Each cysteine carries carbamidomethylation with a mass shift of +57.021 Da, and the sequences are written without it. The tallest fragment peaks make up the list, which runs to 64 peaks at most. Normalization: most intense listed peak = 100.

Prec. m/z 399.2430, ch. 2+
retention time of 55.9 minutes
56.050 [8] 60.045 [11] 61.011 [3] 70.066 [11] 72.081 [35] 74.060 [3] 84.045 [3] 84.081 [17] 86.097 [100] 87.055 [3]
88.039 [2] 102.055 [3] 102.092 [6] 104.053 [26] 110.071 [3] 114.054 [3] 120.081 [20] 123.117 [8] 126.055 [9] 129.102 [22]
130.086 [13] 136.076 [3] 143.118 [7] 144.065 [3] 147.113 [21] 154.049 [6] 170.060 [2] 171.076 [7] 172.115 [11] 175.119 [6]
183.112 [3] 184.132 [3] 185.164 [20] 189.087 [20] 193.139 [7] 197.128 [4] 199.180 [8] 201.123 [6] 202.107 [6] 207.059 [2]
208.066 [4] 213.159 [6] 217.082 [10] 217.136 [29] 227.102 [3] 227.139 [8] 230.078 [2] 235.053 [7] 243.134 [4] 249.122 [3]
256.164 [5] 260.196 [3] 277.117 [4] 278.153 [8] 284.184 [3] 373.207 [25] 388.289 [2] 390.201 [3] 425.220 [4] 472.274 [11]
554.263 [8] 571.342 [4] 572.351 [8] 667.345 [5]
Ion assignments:
y1	147.113
y3	373.207
y4	472.274
y5	571.342
b1	114.054
b2	227.139
y1-H2O	129.102
y1-NH3	130.086
Imm-P	70.066
Imm-V	72.081
Imm-E-H2O	84.045
Imm-K-NH3	84.081
Imm-L/I	86.097
Imm-E	102.055
Candidate peptides:
1) (+42.01)-ALVVPEK	99%
PTMs: acetylation on the N-terminus
Elemental formula: C37H64N8O11
Share of listed intensity explained: 44%
Bonds covered: 5 of 6
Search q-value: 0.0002
Observed mass: 796.471 Da
Order not shown by the fragments: P5-E6

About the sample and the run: Proteolysis: trypsin. Instrument: Q Exactive HF-X; fragmentation: HCD.